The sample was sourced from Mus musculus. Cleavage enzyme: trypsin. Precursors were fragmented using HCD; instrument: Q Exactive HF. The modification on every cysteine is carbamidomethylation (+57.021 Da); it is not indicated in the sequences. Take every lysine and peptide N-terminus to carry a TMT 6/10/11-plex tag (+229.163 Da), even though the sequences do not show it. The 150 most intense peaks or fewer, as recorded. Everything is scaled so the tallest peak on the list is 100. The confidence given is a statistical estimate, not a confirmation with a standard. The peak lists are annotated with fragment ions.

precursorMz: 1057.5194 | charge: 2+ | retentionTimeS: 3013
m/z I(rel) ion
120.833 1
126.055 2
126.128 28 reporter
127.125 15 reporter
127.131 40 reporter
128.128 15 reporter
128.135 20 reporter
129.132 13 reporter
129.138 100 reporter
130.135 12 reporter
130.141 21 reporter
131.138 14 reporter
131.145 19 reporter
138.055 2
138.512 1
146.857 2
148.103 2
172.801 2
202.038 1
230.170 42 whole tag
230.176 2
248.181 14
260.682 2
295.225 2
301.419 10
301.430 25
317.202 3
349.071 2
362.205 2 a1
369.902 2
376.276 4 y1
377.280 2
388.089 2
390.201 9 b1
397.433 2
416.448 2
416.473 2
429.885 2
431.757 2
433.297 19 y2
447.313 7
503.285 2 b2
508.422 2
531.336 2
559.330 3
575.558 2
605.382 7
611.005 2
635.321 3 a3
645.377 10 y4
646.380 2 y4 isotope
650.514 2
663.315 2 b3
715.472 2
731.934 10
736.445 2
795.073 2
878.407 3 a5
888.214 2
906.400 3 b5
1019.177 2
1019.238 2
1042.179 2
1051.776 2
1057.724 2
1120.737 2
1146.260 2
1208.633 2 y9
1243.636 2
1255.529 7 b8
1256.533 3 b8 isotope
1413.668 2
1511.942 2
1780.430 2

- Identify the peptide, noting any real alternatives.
  - CLCNEGYELTPDGK, probability 99%

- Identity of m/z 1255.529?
  m/z 1255.529 is due to b8, that is, the first 8 residues (CLCNEGYE), charge 1+.

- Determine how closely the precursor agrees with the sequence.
  The mass error is +0.8 ppm, as the calculated m/z is 1057.5186.